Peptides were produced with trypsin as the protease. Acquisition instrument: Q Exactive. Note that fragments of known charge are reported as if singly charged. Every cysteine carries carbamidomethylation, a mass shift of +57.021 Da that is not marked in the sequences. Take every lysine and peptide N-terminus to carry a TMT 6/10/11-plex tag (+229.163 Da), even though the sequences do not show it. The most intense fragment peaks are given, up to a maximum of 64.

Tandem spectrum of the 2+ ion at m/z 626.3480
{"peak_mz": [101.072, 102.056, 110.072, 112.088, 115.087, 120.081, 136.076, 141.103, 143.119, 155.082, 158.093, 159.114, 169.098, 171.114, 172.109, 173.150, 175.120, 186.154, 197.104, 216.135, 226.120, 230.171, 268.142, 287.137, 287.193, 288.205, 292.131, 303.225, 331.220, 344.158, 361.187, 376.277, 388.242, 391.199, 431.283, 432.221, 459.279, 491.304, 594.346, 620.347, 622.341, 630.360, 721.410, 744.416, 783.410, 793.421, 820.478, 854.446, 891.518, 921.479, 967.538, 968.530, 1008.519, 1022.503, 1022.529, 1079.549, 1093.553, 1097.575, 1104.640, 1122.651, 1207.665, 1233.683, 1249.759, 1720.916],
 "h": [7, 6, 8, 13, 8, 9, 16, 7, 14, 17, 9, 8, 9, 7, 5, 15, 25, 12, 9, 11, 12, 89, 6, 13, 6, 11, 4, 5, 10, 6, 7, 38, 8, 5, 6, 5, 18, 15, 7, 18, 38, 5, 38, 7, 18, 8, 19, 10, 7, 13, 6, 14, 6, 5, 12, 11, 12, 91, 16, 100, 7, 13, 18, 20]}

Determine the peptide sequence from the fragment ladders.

Since the precursor at m/z 626.3480 has charge 2+, its neutral mass is 1250.681 Da.

Stepping through the y ions from the C-terminus, beginning from water plus a proton (19.018):
y? 361.187: +342.169 = a mass that would fit R + W
y? 432.221: +71.034 = A
y? 630.360: +198.139 = perhaps V + V
y? 793.421: +163.061 = Y
y? 921.479: +128.058 = a mass that would fit Q, or A + G
MH+ - last y ion: 330.21 = T with the terminal +229.16

b ions: N-terminus first, starting mass one proton (1.007):
b1 331.220: +330.213 = T with the terminal +229.16
b2 388.242: +57.022 = G
b3 459.279: +71.037 = A
b4 622.341: +163.062 = Y
b5 721.410: +99.069 = V
b6 820.478: +99.068 = V
b7 891.518: +71.040 = A
b9 1104.640: +213.122 = a mass that would fit G + R, or N + V
MH+ - H2O - last b ion: 129.04 = E

From these steps alone: TGAYVVA[213.122]E.

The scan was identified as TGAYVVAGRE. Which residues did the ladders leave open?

The gap of 213.122 is GR, calculated 213.123.
Calculated mass 1250.682 Da; observed 1250.681 Da.

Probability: 0.99
Peak assignments:
230.171  cleaved tag
721.410  b5
622.341  b4
820.478  b6
459.279  b3
136.076  Y immonium
1104.640  b9
921.479  y9
112.088  R-17 immonium
287.137  y2-17
331.220  b1
793.421  y7
388.242  b2
361.187  y3
594.346  a4
891.518  b7
102.056  E immonium
344.158  y3-17
431.283  a3
303.225  a1
630.360  y6
432.221  y4
391.199  internal GAYV
292.131  internal GAY